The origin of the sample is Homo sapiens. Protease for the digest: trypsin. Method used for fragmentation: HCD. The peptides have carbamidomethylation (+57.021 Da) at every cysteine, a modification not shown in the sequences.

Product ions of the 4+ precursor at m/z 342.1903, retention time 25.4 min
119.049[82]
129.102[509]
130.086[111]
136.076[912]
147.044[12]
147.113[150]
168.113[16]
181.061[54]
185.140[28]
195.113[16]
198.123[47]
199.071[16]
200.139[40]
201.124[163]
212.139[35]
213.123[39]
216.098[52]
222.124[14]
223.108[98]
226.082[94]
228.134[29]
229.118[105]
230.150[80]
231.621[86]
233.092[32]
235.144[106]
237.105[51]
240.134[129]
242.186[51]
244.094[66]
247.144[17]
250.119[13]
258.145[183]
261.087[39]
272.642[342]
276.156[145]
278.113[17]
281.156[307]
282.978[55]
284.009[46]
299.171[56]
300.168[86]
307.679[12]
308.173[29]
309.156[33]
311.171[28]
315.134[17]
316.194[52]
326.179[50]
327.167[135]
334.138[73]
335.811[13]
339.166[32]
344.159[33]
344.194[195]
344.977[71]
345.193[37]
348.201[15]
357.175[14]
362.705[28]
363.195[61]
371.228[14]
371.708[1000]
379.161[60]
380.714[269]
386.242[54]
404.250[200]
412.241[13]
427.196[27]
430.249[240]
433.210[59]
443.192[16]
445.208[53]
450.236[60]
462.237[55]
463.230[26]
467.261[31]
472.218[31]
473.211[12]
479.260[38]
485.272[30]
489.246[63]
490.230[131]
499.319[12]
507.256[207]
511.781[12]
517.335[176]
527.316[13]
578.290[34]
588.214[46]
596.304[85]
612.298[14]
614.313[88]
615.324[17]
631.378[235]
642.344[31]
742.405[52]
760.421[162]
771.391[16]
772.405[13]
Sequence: KTNYVENLKEK (confidence 0.99)
Modifications: none; Chemical formula: C60H100N16O20; Monoisotopic mass: 1364.7300 Da; Backbone bonds with an ion: 9 of 10; From protein: Outer dynein arm-docking complex subunit 4 (ODAD4, Q96NG3); Position in protein: 496-506; Residues the ladder does not order: K1-T2
Fragment ions:
y1-H2O: 129.10
y1-NH3: 130.09
immonium Y: 136.08
y1: 147.11
int. NL-CO: 200.14
int. VE-CO: 201.12
b2-H2O: 212.14
b2-NH3: 213.12
int. TN: 216.10
int. EN-H2O: 226.08
int. NL: 228.13
int. VE: 229.12
b2: 230.15
int. LK: 242.19
int. EN: 244.09
int. NY-CO: 250.12
y2-H2O: 258.15
y2: 276.16
int. NY: 278.11
y5-NH3^2+: 307.68
y5^2+: 316.19
b3-H2O: 326.18
b3-NH3: 327.17
int. ENL-H2O: 339.17
b3: 344.19
int. ENL: 357.18
int. LKE: 371.23
y6-H2O^2+: 371.71
int. TNY: 379.16
y6^2+: 380.71
y3-H2O: 386.24
y3: 404.25
y7^2+: 430.25
a4: 479.26
int. ENLK: 485.27
b4-H2O: 489.25
b4-NH3: 490.23
y4-H2O: 499.32
b4: 507.26
y8^2+: 511.78
y4: 517.34
y5: 631.38
y6-H2O: 742.41
y6: 760.42